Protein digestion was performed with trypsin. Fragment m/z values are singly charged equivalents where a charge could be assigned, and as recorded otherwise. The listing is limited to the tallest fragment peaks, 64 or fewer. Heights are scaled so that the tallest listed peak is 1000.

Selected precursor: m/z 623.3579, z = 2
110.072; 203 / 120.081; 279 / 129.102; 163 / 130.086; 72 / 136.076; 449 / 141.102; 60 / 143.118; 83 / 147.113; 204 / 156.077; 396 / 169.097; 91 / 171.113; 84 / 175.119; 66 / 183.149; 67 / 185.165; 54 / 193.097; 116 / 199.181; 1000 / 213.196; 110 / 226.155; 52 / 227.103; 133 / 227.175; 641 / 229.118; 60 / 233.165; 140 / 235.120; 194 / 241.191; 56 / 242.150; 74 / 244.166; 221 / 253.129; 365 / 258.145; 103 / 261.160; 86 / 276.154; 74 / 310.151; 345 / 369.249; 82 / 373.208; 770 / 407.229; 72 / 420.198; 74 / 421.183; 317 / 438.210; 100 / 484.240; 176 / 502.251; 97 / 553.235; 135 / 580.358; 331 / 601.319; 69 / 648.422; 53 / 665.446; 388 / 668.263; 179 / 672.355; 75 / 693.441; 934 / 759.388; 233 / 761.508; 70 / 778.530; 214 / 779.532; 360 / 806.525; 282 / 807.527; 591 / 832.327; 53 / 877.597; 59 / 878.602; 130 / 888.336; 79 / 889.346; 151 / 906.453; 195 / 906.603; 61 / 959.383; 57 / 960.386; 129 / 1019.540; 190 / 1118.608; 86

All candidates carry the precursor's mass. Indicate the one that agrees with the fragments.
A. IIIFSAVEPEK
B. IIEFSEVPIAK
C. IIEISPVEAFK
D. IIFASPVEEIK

A, that is, IIIFSAVEPEK. Per candidate, the matched b and y ions number 10 for A, 3 for B, 3 for C and 3 for D.

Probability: 0.99
Annotated peaks: immonium F at 120.081 | y1-H2O at 129.102 | y1-NH3 at 130.086 | y1 at 147.113 | a2 at 199.181 | b2 at 227.175 | y2-H2O at 258.145 | y2 at 276.154 | y3 at 373.208 | y4-H2O at 484.240 | y4 at 502.251 | y5 at 601.319 | y6 at 672.355 | y7 at 759.388 | y8 at 906.453 | y9 at 1019.540